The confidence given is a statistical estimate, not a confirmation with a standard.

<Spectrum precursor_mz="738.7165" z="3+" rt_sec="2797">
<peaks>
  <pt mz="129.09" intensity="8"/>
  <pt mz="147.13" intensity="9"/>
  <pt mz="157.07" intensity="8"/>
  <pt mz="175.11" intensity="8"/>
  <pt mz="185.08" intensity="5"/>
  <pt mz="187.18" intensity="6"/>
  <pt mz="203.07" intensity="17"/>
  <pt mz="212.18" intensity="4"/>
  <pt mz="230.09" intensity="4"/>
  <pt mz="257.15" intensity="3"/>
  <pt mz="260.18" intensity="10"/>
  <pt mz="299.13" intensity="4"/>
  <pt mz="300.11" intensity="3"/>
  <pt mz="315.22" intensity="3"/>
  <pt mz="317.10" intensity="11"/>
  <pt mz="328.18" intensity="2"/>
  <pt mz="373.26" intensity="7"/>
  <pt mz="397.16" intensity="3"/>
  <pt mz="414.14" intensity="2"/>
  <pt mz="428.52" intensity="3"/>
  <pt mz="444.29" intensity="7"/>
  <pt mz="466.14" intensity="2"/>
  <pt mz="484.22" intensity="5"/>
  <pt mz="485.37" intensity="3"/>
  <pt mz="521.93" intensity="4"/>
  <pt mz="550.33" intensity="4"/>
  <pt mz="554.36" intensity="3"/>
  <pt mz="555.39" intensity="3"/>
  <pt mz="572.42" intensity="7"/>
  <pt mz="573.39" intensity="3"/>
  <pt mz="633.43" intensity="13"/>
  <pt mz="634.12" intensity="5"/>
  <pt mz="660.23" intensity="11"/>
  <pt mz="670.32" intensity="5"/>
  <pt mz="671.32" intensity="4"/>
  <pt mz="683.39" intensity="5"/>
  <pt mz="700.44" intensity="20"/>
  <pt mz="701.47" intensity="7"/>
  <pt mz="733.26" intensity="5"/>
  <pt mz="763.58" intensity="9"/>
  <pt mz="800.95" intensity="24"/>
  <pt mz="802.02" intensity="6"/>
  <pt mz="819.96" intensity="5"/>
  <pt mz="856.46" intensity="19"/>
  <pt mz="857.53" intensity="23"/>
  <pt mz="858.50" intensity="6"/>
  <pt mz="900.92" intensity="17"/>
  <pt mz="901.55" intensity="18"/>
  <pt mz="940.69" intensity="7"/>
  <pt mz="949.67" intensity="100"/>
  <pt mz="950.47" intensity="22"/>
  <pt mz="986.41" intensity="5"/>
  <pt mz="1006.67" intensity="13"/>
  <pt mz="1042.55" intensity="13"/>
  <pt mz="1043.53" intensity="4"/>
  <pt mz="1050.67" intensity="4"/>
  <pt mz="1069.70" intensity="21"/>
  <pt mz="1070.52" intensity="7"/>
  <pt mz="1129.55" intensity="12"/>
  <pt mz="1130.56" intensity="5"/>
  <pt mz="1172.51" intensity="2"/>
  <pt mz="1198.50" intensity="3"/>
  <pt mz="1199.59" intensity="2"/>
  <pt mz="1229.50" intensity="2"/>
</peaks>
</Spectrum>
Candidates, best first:
- SDNPSITRDVSGEGVQQALLK (prob. 0.99)
Modifications: none
Calculated mass: 2213.1288 Da
Error: -0.5 ppm
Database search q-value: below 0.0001
Ion assignments: y1 +K 147.13, y2 +L 260.18, y3 +L 373.26, y3(2+) 187.18, y4 +A 444.29, y5 +Q 572.42, y6 +Q 700.44, y8 +GV 856.46, y10 +GE 1042.55, y10(2+) 521.93, y11 +S 1129.55, y15(2+) 800.95, y16(2+) +I 857.53, y17(2+) +S 900.92, y18(2+) +P 949.67, y18(3+) 633.43, y19(2+) +N 1006.67, b2 +SD 203.07, b3 +N 317.10, b4 +P 414.14, b9 986.41, b11 +VS 1172.51, b12 +G 1229.50, y1-H2O 129.09, y5-H2O 554.36, y5-NH3 555.39, y6-NH3 683.39, b2-H2O 185.08, b3-H2O 299.13, b4-NH3 397.16, a2 175.11, y5 isotope 573.39, y6 isotope 701.47, y10 isotope 1043.53, y11 isotope 1130.56

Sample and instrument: Enzyme used for proteolysis: trypsin. Acquisition details: instrument Orbitrap Fusion, fragmentation HCD. Fragment masses are of low resolution, good to about 0.5 m/z.